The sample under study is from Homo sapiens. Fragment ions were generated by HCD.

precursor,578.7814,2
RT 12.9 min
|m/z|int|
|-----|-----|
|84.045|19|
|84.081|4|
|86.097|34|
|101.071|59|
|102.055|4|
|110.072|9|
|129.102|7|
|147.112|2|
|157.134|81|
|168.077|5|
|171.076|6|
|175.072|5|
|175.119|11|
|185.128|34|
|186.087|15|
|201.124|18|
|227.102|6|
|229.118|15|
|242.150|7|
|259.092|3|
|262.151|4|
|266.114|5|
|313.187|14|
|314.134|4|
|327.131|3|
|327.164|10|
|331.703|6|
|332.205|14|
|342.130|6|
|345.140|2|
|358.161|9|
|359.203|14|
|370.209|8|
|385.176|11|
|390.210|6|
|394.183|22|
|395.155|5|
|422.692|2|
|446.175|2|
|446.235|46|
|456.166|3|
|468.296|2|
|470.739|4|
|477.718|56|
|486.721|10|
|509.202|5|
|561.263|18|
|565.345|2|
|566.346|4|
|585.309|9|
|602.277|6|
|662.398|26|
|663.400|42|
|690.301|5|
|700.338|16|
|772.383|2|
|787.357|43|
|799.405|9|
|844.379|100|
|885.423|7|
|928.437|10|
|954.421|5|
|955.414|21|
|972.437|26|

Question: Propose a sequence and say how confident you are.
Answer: AIQGPEDSPSR - firm

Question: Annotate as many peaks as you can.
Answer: 844.38 -> y8 | 157.13 -> a2 | 101.07 -> Q immonium | 477.72 -> y9-H2O^2 | 446.24 -> y4 | 787.36 -> y7 | 86.10 -> L/I immonium | 185.13 -> b2 | 972.44 -> y9 | 394.18 -> y7^2 | 955.41 -> y9-NH3 | 84.05 -> E-H2O immonium | 561.26 -> y5 | 186.09 -> int(QG) | 359.20 -> y3 | 313.19 -> b3 | 385.18 -> y7-H2O^2 | 175.12 -> y1 | 486.72 -> y9^2 | 370.21 -> b4 | 242.15 -> int(IQ) | 342.13 -> int(PED) | 227.10 -> int(PE) | 690.30 -> y6 | 954.42 -> y9-H2O | 102.06 -> E immonium | 262.15 -> y2 | 422.69 -> y8^2

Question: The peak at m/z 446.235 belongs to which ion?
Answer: The annotation at m/z 446.235 is y4, which stands for the last 4 residues (SPSR), charge 1+.

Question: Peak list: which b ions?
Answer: b2, b3 and b4.

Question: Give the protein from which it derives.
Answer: Myeloid leukemia factor 2 (MLF2, Q15773), residues 231 to 241.

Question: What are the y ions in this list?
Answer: y1, y2, y3, y4, y5, y6, y7, y8 and y9.